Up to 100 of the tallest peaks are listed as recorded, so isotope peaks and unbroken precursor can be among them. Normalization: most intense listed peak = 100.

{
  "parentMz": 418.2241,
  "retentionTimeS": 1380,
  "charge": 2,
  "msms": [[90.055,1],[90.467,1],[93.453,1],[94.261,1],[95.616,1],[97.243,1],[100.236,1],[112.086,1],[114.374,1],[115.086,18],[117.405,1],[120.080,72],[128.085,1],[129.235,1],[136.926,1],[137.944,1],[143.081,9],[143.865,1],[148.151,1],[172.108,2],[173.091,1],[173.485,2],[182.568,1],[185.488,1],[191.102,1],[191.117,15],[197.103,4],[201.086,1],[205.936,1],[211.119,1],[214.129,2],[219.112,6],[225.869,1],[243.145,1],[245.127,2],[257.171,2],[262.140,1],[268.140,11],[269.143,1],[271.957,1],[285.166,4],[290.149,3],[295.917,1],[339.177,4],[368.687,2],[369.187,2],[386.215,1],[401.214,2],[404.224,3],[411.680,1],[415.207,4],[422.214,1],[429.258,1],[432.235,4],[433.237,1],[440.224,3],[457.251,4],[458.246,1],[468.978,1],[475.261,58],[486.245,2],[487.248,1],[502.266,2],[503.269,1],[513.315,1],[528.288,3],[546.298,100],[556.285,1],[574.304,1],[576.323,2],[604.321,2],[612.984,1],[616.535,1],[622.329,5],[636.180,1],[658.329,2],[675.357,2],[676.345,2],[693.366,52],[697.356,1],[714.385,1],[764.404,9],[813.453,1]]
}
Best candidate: AAFAGRATA, probability 0.98
Modified residues: none
Calculated monoisotopic mass: 834.4348 Da
Precursor error: -1.4 ppm
Share of listed intensity explained: 81%
Bonds covered: 7 of 8
Residues the ladder does not order: G5-R6
Ions assigned:
  90.055 y1
  112.086 immonium R-NH3
  115.086 a2
  120.080 immonium F
  143.081 b2
  173.091 y2-H2O
  191.102 y2
  191.117 AF-CO internal
  214.129 GR internal
  219.112 AF internal
  262.140 y3
  285.166 AGR internal
  290.149 b3
  386.215 GRAT internal
  401.214 y4-NH3
  432.235 FAGR internal
  433.237 FAGR internal isotope
  457.251 y5-H2O
  475.261 y5
  528.288 y6-H2O
  546.298 y6
  574.304 b6
  675.357 y7-H2O
  676.345 y7-NH3
  693.366 y7
  764.404 y8

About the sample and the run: The sample originates from Homo sapiens. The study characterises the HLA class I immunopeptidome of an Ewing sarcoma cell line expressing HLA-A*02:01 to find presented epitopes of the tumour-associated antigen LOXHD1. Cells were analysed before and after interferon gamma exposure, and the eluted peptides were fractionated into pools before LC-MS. A protease was not used on the sample before the peptides were measured. Mass spectrometer: Orbitrap Fusion.